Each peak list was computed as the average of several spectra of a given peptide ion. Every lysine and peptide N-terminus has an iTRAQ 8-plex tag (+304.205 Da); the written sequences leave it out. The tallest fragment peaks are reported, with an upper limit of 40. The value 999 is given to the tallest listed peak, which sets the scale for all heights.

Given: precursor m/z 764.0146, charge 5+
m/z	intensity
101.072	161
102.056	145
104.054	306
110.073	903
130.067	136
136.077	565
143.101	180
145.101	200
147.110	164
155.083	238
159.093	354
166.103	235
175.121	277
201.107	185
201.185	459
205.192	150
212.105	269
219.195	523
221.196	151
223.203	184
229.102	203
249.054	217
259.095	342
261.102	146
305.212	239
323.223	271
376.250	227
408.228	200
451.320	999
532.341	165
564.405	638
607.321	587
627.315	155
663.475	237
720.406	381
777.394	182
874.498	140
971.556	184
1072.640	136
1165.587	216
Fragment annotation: 451.320 is y1+, 564.405 is y2+, 663.475 is y3+, 376.250 is b1+, 874.498 is b7+, 1072.640 is b9+, 1165.587 is b19++, 777.394 is b19+++, 104.054 is M immonium, 110.073 is H immonium, 136.077 is Y immonium, 305.212 is intact tag
Proposed sequence: ALAAGADVVHFDVMDNHYVPNLTIGPMVLK
Conf.: 0.60
Other contenders: none in contention

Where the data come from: The biological material was derived from Escherichia coli. Ions fragmented via HCD.